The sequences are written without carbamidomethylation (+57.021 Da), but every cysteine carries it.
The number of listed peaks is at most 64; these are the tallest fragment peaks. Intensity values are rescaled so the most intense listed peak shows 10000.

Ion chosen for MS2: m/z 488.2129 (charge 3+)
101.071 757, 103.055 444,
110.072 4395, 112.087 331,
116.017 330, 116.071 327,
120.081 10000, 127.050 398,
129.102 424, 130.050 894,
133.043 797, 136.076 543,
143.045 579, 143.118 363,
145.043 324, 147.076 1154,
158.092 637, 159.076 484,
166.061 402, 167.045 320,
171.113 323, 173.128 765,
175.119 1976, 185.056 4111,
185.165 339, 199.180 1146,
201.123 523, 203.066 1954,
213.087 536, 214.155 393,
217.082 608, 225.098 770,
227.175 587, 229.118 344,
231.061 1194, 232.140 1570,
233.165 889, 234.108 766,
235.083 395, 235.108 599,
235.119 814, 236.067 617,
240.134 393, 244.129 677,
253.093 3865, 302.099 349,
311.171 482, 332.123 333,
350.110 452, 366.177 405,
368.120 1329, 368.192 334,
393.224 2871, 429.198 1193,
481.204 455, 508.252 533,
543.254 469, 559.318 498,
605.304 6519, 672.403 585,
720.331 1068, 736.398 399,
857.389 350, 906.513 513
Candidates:
1. DDFLDHDPDFAR (99%)
PTMs: none
Formula: C64H87N17O23
Theoretical neutral mass: 1461.6161 Da
Precursor mass error: +0.5 ppm
Specificity: one end was not made by the enzyme
Ions assigned: y1 175.12, y3 393.22, y4 508.25, y5 605.30, y6 720.33, y7 857.39, y7^2 429.20, y9^2 543.25, b2 231.06, y1-17 158.09, a2 203.07, internal LD-28 201.12, internal DP 213.09, internal DH-28 225.10, internal LD 229.12, internal DH 253.09, internal LDH 366.18, internal DHD 368.12, internal LDHD 481.20, imm(H) 110.07, imm(R-17) 112.09, imm(F) 120.08

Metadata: The sample was taken from Synechococcus elongatus PCC 7942 = FACHB-805. Recorded for this sample: strain: PCC 7942; material: isolated thylakoid membranes; genotype: wild type; medium: BG11; treatment: growth light (40 µmol photons m-2 s-1); time: 14 days. The peptides result from digestion with trypsin. Spectrometer: Q Exactive.